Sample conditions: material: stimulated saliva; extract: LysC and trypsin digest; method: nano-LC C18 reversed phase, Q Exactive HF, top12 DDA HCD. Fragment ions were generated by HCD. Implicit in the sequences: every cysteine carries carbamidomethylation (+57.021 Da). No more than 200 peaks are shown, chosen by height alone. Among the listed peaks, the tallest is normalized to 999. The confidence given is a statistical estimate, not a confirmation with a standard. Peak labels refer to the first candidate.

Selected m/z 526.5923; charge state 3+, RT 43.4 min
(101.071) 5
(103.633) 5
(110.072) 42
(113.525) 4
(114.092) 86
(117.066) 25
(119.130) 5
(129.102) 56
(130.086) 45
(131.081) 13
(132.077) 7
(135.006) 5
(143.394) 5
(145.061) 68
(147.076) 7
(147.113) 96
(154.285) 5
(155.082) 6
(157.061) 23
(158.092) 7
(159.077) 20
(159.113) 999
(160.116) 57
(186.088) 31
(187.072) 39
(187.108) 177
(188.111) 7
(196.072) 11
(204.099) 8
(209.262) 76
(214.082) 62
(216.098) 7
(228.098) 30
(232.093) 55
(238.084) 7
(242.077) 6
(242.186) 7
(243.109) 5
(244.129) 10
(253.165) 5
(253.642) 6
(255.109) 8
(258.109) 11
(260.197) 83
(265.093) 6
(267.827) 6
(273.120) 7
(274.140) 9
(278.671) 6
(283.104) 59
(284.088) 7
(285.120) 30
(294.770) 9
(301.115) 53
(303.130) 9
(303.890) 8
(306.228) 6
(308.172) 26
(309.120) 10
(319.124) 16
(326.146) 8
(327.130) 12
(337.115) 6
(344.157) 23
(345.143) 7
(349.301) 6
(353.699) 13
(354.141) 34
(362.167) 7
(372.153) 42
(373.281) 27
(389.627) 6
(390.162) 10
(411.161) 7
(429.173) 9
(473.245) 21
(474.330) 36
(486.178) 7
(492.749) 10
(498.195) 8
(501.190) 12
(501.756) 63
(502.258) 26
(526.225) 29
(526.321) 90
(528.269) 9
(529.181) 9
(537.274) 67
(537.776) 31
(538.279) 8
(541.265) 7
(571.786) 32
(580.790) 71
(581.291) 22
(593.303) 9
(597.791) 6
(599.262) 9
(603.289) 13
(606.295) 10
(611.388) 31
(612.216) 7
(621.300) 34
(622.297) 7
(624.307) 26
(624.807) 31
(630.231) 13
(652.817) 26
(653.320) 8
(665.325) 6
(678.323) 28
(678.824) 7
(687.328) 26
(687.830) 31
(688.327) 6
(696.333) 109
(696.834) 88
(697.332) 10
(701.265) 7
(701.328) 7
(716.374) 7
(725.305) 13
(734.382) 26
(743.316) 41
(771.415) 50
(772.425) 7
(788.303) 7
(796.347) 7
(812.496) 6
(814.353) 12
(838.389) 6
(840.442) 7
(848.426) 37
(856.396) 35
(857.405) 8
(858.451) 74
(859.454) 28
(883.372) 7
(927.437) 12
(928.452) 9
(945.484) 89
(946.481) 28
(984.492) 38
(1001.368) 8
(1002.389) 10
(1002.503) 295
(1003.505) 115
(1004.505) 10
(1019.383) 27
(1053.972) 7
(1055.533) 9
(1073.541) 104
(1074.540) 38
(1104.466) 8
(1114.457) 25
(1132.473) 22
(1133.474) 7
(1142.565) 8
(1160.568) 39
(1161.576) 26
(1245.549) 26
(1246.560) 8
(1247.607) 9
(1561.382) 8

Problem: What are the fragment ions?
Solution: 159.113: a2; 1002.503: y9; 187.108: b2; 1003.505: y9+i; 696.333: y14^2; 1073.541: y10; 147.113: y1; 945.484: y8; 696.834: y14^2+i; 260.197: y2; 858.451: y7; 580.790: y11^2; 145.061: int. SG; 537.274: y10^2; 501.756: y9^2; 214.082: int. SGS-H2O; 160.116: a2+i; 129.102: y1-H2O; 232.093: int. SGS; 771.415: y6; 130.086: y1-NH3; 110.072: imm(H); 1160.568: y11; 1074.540: y10+i; 984.492: y9-H2O; 474.330: y4; 571.786: y11-H2O^2; 611.388: y5; 537.776: y10^2+i; 624.807: y12^2+i; 687.830: y14-H2O^2+i; 859.454: y7+i; 946.481: y8+i; 373.281: y3; 687.328: y14-H2O^2; 1161.576: y11+i; 652.817: y13^2; 624.307: y12^2; 502.258: y9^2+i; 117.066: int. SG-CO; 581.291: y11^2+i; 473.245: y8^2; 159.077: int. SA; 319.124: int. SGSS; 131.081: int. SA-CO; 697.332: y14^2+2i; 1004.505: y9+2i; 492.749: y9-H2O^2; 244.129: int. VSG; 1055.533: y10-H2O; 274.140: b3; 528.269: y10-H2O^2; 1247.607: y12; 303.130: int. GSSA; 928.452: y8-NH3; 653.320: y13^2+i; 1142.565: y11-H2O; 538.279: y10^2+2i; 188.111: b2+i; 772.425: y6+i; 216.098: int. SAG; 840.442: y7-H2O; 242.186: y2-H2O; 486.178: int. SCHT; 688.327: y14-H2O^2+2i

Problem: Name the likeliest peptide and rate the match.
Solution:
#1 SVSGSSAGSSCHTILK, 99%

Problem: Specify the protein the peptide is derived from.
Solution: Keratin, type II cytoskeletal 78 (KRT78, Q8N1N4), residues 492 to 507.

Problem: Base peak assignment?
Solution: m/z 159.113 corresponds to a2, i.e. the first 2 residues (SV), charge 1+, minus CO.

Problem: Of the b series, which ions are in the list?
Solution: b2 and b3.